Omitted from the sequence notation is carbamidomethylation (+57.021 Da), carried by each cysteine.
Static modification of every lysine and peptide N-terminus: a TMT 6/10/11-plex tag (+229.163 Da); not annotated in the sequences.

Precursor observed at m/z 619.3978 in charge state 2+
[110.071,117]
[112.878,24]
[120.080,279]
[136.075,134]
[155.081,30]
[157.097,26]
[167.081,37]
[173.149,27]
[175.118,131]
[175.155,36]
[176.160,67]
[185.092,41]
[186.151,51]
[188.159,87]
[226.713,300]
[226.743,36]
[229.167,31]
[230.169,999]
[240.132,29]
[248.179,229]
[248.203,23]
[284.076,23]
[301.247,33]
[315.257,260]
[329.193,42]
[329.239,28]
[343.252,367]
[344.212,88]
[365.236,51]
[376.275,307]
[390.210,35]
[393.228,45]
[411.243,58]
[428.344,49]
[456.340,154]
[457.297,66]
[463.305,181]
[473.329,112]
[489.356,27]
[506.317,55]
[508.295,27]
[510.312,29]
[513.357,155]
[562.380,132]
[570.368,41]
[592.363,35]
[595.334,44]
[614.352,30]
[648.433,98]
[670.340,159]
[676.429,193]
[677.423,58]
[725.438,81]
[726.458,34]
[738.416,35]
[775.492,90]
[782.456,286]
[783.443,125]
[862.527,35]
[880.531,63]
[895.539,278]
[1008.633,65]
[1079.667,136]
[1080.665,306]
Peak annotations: immonium Y 136.075; whole tag 230.169; a1 315.257; b1 343.252; y1 376.275; a2 428.344; b2 456.340; y2 463.305; b3 513.357; y3 562.380; a4 648.433; b4 676.429; b4 iso1 677.423; y4 725.438; b5 775.492; y5 782.456; b6 862.527; y6 895.539
Interpretation: LLGYVSK [0.99]
Chemical formula: C53[13C]8H102N10[15N]2O14
Theoretical neutral mass: 1236.7848 Da
Share of listed intensity explained: 53%
Backbone bonds with an ion: 6 of 6
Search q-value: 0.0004
From protein: Inosine-5'-monophosphate dehydrogenase 2 (At1g16350, Q9SA34)
Observed mass: 1236.781 Da

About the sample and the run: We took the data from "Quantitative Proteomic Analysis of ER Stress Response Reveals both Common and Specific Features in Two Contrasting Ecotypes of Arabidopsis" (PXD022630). Species sampled: Arabidopsis thaliana. Proteolysis was carried out with trypsin. The mass spectrometer used was Q Exactive, with HCD as the fragmentation method.